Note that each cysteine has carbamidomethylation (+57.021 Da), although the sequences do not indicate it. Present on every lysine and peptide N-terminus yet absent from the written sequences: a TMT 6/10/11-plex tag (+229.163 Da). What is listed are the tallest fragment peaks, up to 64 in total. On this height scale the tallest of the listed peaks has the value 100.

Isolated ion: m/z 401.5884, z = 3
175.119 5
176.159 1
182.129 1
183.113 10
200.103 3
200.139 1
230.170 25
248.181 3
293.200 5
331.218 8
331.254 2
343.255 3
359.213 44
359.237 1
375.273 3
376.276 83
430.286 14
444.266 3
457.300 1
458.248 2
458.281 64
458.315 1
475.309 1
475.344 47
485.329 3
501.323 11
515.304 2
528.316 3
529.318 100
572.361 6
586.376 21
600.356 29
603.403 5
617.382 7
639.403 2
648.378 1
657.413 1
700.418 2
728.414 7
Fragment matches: 376.276: y(1) +K; 475.344: y(2) +V; 603.403: y(3) +Q; 359.213: b(1) +E; 458.281: b(2) +V; 529.318: b(3) +A; 600.356: b(4) +A; 728.414: b(5) +Q; 458.315: y(2)-NH3; 586.376: y(3)-NH3; 657.413: y(4)-NH3; 331.218: a(1); 430.286: a(2); 501.323: a(3); 572.361: a(4); 700.418: a(5); 200.103: internal AQ; 230.170: cleaved tag
Top hit: EVAAQVK, probability 98%
Mods: only the fixed ones
Chemical formula: C48[13C]8H97N11[15N]2O15
Monoisotopic mass: 1201.7436 Da
Precursor mass error: -0.2 ppm
Matched intensity: 88%
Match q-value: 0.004
Organism: Homo sapiens

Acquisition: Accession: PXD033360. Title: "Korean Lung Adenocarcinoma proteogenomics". This one is from Homo sapiens. The sample: material: lung tissue; clinical group: never-smoker lung adenocarcinoma without EGFR or ALK alteration; extract: tryptic peptides, high-pH reversed-phase fraction, global proteome; fraction: 15. Digestion protease: trypsin. Setup: Q Exactive, HCD.